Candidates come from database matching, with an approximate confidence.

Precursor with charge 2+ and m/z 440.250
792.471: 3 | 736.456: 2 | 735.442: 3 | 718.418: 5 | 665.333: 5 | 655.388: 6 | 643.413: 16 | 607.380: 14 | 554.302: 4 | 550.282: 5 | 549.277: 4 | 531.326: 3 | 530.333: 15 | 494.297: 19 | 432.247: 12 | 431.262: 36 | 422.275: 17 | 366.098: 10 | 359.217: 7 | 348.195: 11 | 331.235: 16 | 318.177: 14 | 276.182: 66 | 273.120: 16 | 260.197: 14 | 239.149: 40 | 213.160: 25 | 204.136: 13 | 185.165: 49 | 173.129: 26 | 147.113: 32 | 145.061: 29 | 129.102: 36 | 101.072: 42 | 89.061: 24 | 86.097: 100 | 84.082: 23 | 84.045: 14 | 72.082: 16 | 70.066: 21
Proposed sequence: SGQIYALK, probability 0.99
Modified residues: none
Elemental formula: C40H66N10O12
Calculated monoisotopic mass: 878.4862 Da
Share of listed intensity explained: 46%
Backbone bonds with an ion: 7 of 7
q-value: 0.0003
Source protein: RNA helicase (PF3D7_1445900, Q8IL13)
Protein positions: 227-234
Taxon: Plasmodium falciparum
Precursor neutral mass: 878.485 Da
Residues the ladder does not order: none
Fragment ions:
Q-NH3 immonium 84.05
K-NH3 immonium 84.08
L/I immonium 86.10
Q immonium 101.07
y1-H2O 129.10
b2 145.06
y1 147.11
y2 260.20
b3 273.12
y3 331.24
int(IYA) 348.20
y4 494.30
y5 607.38
y6-NH3 718.42
y6 735.44
y7 792.47

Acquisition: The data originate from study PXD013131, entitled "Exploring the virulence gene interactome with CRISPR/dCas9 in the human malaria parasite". Sample source (organism): Plasmodium falciparum 3D7. Sample conditions: strain: 3D7. Protease for the digest: trypsin. Spectra were recorded on Q Exactive HF-X using HCD fragmentation.